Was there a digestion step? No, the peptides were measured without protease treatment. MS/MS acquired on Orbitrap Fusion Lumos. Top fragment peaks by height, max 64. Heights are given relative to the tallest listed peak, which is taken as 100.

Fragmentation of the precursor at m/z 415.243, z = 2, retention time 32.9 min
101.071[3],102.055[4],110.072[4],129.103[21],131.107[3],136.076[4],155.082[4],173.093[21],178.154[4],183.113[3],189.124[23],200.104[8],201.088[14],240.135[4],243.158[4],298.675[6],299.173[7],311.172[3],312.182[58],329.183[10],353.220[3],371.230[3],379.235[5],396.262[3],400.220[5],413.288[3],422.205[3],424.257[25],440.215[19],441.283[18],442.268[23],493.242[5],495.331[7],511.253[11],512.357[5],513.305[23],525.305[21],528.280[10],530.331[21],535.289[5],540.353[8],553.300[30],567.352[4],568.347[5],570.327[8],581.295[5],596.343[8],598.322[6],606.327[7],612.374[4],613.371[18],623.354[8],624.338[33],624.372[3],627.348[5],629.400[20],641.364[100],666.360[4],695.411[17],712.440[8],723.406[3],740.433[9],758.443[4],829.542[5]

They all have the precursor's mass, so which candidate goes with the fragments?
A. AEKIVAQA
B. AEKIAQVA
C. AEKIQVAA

Candidate B. Totals of matched b and y ions: 7 for A, 9 for B and 7 for C.

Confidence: 0.99
Fragment assignments:
m/z 189.124: y2+
m/z 629.400: y6+
m/z 758.443: y7+
m/z 201.088: b2+
m/z 329.183: b3+
m/z 442.268: b4+
m/z 513.305: b5+
m/z 641.364: b6+
m/z 740.433: b7+
m/z 299.173: y3-H2O+
m/z 612.374: y6-NH3+
m/z 311.172: b3-H2O+
m/z 424.257: b4-H2O+
m/z 623.354: b6-H2O+
m/z 624.338: b6-NH3+
m/z 312.182: b6-H2O++
m/z 723.406: b7-NH3+
m/z 173.093: a2+
m/z 613.371: a6+
m/z 712.440: a7+
m/z 200.104: int(AQ)
m/z 353.220: int(EKI-H2O)
m/z 371.230: int(EKI)
m/z 441.283: int(KIAQ)
m/z 101.071: immonium Q
m/z 102.055: immonium E